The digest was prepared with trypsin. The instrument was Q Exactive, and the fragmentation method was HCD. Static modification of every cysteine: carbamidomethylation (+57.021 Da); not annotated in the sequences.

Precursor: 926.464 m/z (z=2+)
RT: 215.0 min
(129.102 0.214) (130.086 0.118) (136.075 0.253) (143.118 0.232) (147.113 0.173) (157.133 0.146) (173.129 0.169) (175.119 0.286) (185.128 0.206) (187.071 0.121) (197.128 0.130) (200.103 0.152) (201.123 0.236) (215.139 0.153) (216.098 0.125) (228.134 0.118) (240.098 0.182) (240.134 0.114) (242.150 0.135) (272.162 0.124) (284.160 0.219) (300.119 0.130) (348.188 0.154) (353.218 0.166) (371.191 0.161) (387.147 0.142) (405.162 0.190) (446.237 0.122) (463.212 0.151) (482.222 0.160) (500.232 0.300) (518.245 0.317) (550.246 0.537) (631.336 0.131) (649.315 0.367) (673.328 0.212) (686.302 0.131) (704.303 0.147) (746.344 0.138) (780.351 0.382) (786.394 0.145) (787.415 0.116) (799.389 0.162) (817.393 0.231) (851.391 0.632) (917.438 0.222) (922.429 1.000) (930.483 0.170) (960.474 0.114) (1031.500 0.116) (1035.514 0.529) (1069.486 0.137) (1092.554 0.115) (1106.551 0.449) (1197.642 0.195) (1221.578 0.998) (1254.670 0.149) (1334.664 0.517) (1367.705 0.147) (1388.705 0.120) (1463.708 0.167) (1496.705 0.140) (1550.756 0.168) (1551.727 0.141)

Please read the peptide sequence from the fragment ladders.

Charge 2+ and m/z 926.464 put the neutral mass of the precursor at 1850.913 Da.

The y ladder begins at 19.018 (water plus a proton) and is read from the C-terminus:
y1 147.113: +128.095 = K
y3 348.188: +201.075 = a gap that fits N + S (order open)
y4 463.212: +115.024 = D
y5 550.246: +87.034 = S
y6 649.315: +99.069 = V
y7 780.351: +131.036 = M
y8 851.391: +71.040 = A
y9 922.429: +71.038 = A
y10 1035.514: +113.085 = L/I
y11 1106.551: +71.037 = A
y12 1221.578: +115.027 = D
y13 1334.664: +113.086 = L/I
y14 1463.708: +129.044 = E
y15 1550.756: +87.048 = S
Delta (MH+ - last y): 301.16 = unidentified residues

We read the b series from the N-terminus, starting from a proton (1.007):
b2 201.123: +200.116 = a gap that fits L/I + S, or T + V (order open)
b ion 518.245: +317.122 = a gap that fits M + W (order open)
b ion 631.336: +113.091 = L/I
b ion 817.393: +186.057 = a gap that fits A + D, or E + G (order open)
b ion 930.483: +113.090 = L/I

Joining the ladders at b 201.123 and y 1550.756: 101.05 = T

These singly charged ions give only part of the sequence: {200.116}TSELDALAAMVSD{201.075}K. Read L as L or I.

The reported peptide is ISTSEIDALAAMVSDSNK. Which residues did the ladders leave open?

IS accounts for the 200.116 gap (calc. 200.116).
SN accounts for the 201.075 gap (calc. 201.075).
Peptide mass: 1850.893 Da (calculated).

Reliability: very likely, 90%
Annotation: 129.102 = y1-H2O; 130.086 = y1-NH3; 147.113 = y1; 157.133 = int. AL-CO; 173.129 = a2; 185.128 = int. AL; 187.071 = int. DA; 201.123 = b2; 284.160 = b3-H2O; 348.188 = y3; 371.191 = b4-H2O; 405.162 = int. STSE; 463.212 = y4; 500.232 = b5-H2O; 518.245 = b5; 550.246 = y5; 631.336 = b6; 649.315 = y6; 780.351 = y7; 799.389 = b8-H2O; 817.393 = b8; 851.391 = y8; 917.438 = p-H2O(2+); 922.429 = y9; 930.483 = b9; 1035.514 = y10; 1106.551 = y11; 1221.578 = y12; 1334.664 = y13; 1463.708 = y14; 1550.756 = y15